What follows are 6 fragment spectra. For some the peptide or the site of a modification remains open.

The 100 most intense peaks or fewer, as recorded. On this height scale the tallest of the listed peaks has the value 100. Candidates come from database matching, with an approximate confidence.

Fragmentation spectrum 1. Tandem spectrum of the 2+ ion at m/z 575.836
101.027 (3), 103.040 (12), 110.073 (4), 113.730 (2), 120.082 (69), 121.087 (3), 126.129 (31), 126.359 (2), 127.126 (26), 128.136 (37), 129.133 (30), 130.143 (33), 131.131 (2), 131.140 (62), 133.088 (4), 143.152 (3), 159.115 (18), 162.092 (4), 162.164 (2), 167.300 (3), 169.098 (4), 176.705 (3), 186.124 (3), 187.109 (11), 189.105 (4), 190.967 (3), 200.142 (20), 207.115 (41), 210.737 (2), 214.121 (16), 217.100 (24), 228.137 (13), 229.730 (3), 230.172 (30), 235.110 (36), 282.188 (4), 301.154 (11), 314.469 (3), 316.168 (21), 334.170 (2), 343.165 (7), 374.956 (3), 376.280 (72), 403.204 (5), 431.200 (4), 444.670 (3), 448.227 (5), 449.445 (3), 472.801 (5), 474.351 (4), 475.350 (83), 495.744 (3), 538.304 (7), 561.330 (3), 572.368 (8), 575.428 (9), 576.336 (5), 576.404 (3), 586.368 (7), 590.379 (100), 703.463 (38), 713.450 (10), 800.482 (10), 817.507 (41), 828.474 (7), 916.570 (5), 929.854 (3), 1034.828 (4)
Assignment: FSVNLDVK(+229.16) (99%)
Modified residues: a TMT 6/10/11-plex tag on K8
Molecular formula: C50[13C]4H88N11[15N]O15
Explained intensity: 86%
Observed mass: 1149.657 Da
Order taken from the database: F1-S2
Identified fragments: 590.379 is y3 | 475.350 is y2 | 376.280 is y1 | 120.082 is imm(F) | 131.140 is reporter ion | 817.507 is y5 | 207.115 is a2 | 703.463 is y4 | 128.136 is reporter ion | 235.110 is b2 | 130.143 is reporter ion | 126.129 is reporter ion | 230.172 is whole tag | 129.133 is reporter ion | 127.126 is reporter ion | 217.100 is b2-H2O | 316.168 is b3-H2O | 200.142 is internal-NL-CO | 159.115 is internal-SV-CO | 214.121 is internal-VN | 228.137 is internal-NL | 187.109 is internal-SV | 301.154 is internal-SVN | 800.482 is y5-NH3 | 572.368 is y3-H2O | 343.165 is internal-NLD | 448.227 is b4 | 916.570 is y6 | 169.098 is internal-SV-H2O | 431.200 is b4-NH3 | 121.087 is imm(F) iso1 | 131.131 is reporter ion

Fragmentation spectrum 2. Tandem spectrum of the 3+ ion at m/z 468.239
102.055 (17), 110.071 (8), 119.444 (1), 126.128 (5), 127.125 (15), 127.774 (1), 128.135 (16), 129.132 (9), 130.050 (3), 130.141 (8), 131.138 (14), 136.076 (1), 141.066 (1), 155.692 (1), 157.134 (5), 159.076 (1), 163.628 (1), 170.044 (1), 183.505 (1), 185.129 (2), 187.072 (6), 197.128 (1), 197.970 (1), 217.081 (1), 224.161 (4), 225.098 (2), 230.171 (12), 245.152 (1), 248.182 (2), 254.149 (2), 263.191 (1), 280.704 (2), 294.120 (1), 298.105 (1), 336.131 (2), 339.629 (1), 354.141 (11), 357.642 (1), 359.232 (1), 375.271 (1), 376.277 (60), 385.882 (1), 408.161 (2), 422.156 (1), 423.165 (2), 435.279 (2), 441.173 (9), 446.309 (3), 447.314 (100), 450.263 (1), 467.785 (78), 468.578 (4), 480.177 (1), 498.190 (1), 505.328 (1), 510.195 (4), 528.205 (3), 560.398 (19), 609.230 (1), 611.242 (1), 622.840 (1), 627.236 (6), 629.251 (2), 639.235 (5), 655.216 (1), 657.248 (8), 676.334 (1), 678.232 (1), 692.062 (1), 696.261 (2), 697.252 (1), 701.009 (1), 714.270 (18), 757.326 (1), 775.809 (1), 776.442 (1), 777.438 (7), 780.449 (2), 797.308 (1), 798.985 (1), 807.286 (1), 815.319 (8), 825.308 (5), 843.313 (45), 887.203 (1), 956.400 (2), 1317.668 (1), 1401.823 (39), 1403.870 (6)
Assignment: SEHSSEGELAK(+229.16) (99%)
Modified residues: a TMT 6/10/11-plex tag on K11
Molecular formula: C55[13C]4H96N15[15N]O23
Explained intensity: 70%
Observed mass: 1401.695 Da
Order taken from the database: S1-E2
Identified fragments: 447.314 is y2 | 376.277 is y1 | 843.313 is b8 | 560.398 is y3 | 714.270 is b7 | 102.055 is imm(E) | 128.135 is reporter ion | 127.125 is reporter ion | 131.138 is reporter ion | 230.171 is whole tag | 354.141 is b3 | 129.132 is reporter ion | 441.173 is b4 | 657.248 is b6 | 815.319 is a8 | 110.071 is imm(H) | 130.141 is reporter ion | 187.072 is internal-EG | 639.235 is b6-H2O | 126.128 is reporter ion | 157.134 is internal-LA-CO | 825.308 is b8-H2O | 510.195 is b5-H2O | 224.161 is y2++ | 528.205 is b5 | 696.261 is b7-H2O | 956.400 is b9 | 629.251 is a6 | 280.704 is y3++ | 336.131 is b3-H2O | 185.129 is internal-LA | 423.165 is b4-H2O | 225.098 is internal-HS | 422.156 is b8++ | 159.076 is internal-EG-CO | 217.081 is b2 | 357.642 is b7++

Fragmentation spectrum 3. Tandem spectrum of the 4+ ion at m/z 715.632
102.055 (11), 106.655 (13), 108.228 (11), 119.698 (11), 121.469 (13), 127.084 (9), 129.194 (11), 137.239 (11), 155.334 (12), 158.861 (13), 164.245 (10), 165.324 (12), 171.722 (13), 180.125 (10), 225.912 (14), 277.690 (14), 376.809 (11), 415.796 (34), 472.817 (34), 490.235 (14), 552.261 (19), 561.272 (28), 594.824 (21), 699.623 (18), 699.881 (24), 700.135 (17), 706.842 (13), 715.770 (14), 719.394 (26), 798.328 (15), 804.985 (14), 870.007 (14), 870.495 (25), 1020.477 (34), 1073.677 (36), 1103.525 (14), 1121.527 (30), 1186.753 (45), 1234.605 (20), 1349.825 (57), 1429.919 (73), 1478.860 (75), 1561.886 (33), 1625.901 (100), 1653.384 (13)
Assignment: (+229.16)-GITW(+31.99)GEDTLM(+15.99)EYLENPK(+229.16)K(+229.16) (85%) or something unlisted (15%)
Modified residues: a TMT 6/10/11-plex tag on the N-terminus, dioxidation on W4, oxidation on M10, a TMT 6/10/11-plex tag on K17 and a TMT 6/10/11-plex tag on K18
Molecular formula: C119[13C]12H206N25[15N]3O40S
Explained intensity: 51%
Observed mass: 2858.499 Da
Order taken from the database: G1-W4, G5-D7, P16-K18
Identified fragments: 1625.901 is y9 | 1478.860 is y8 | 1349.825 is y7 | 1186.753 is y6 | 1073.677 is y5 | 415.796 is y3++ | 472.817 is y4++ | 1020.477 is b7 | 1121.527 is b8 | 719.394 is b4 | 1234.605 is b9 | 1103.525 is b8-H2O | 870.007 is y10++ | 102.055 is imm(E) | 180.125 is y1-NH3++

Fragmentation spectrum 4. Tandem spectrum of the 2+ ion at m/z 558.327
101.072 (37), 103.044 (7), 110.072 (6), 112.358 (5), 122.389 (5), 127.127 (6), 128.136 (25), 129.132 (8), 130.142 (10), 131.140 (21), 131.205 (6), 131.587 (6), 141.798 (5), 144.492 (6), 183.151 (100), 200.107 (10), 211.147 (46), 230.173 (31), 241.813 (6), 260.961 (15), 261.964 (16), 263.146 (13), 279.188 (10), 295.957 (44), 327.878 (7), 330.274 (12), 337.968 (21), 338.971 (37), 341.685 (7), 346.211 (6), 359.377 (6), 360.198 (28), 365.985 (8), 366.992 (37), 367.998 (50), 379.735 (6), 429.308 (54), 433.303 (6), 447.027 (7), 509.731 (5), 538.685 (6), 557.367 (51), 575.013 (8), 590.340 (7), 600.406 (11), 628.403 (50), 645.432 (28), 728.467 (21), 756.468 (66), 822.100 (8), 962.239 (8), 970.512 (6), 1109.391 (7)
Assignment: K(+229.16)AQAQPIM (60%) or something unlisted (40%)
Observed mass: 1114.639 Da
Identified fragments: 756.468 is b5 | 429.308 is b2 | 628.403 is b4 | 101.072 is imm(Q) | 230.173 is whole tag | 360.198 is y3 | 128.136 is reporter ion | 131.140 is reporter ion | 728.467 is a5 | 263.146 is y2 | 330.274 is a1 | 130.142 is reporter ion | 129.132 is reporter ion | 127.127 is reporter ion

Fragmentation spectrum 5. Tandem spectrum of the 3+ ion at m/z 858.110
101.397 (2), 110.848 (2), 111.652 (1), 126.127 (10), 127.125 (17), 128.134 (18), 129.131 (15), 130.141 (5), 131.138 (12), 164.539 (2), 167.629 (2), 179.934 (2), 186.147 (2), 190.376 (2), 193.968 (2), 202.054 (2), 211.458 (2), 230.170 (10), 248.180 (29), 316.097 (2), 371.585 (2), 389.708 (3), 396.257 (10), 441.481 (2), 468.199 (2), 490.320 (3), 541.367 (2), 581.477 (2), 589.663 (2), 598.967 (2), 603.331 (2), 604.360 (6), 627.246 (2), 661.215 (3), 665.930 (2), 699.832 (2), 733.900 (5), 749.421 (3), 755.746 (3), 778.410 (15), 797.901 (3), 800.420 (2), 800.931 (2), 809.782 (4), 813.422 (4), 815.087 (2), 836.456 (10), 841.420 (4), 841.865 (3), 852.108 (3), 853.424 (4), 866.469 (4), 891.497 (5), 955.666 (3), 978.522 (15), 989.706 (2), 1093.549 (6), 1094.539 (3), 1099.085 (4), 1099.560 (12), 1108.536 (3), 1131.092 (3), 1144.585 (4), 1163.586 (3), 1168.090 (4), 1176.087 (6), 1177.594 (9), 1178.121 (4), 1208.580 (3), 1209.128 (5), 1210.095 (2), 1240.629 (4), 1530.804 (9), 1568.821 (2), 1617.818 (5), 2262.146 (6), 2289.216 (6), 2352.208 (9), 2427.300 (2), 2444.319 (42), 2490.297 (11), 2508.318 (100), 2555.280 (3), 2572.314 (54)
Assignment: (+229.16)-M(+15.99)HESMK(+229.16)LFDSIC(+71.04)NNK(+229.16) via the M+1 peak (70%) or (+229.16)-MHESM(+15.99)K(+229.16)LFDSIC(+71.04)NNK(+229.16) via the M+1 peak (10%) or something unlisted (20%)
Same sequence; the site is what is uncertain.
Observed mass: 2571.308 Da (M+1 peak)
Identified fragments under the best match: 128.134 is reporter ion | 127.125 is reporter ion | 129.131 is reporter ion | 978.522 is y6 | 778.410 is y4 | 131.138 is reporter ion | 230.170 is whole tag | 836.456 is parent-CH4SO+++ | 126.127 is reporter ion | 604.360 is y3 | 1093.549 is y7 | 130.141 is reporter ion | 891.497 is y5 | 1240.629 is y8 | 389.708 is y4++ | 490.320 is y2 | 852.108 is parent-NH3+++

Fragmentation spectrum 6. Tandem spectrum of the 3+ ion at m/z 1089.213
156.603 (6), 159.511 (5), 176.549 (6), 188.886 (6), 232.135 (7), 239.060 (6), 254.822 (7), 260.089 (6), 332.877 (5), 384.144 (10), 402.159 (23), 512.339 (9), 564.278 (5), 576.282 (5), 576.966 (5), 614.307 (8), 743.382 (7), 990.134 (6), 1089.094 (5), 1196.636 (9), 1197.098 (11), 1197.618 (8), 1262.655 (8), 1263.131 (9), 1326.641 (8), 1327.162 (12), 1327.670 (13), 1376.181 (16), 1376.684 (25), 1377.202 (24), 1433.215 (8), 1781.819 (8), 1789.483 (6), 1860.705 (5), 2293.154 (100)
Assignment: SGDAAIVEMVPGK(+229.16)PMC(+71.04)VESFSQYPPLGR (90%)
Modified residues: a TMT 6/10/11-plex tag on K13 and propionamide on C16
Molecular formula: C141[13C]4H230N35[15N]O43S3
Explained intensity: 58%
Observed mass: 3264.617 Da
Order taken from the database: S1-D3, E8-M9, P11-K13, P14-E18, S19-L26, G27-R28
Identified fragments: 2293.154 is y18 | 1376.684 is y22++ iso1 | 402.159 is b5 | 1376.181 is y22++ | 384.144 is b5-H2O | 512.339 is internal-PGK(+229.16) | 1196.636 is y19++ | 1326.641 is y21++ | 614.307 is b7 | 1781.819 is y15 | 232.135 is y2 | 260.089 is b3 | 576.282 is y10++

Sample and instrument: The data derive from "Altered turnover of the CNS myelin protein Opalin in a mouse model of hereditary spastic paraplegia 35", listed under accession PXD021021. The material is from Mus musculus. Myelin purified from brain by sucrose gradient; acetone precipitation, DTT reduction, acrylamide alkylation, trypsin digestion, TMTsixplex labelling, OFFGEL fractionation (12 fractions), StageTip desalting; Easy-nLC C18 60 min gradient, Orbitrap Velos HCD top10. The protease used was trypsin. Acquisition was done on LTQ Orbitrap Velos. Peaks come from MaxQuant's processed lists, in which most multiply charged fragments are given as 1+.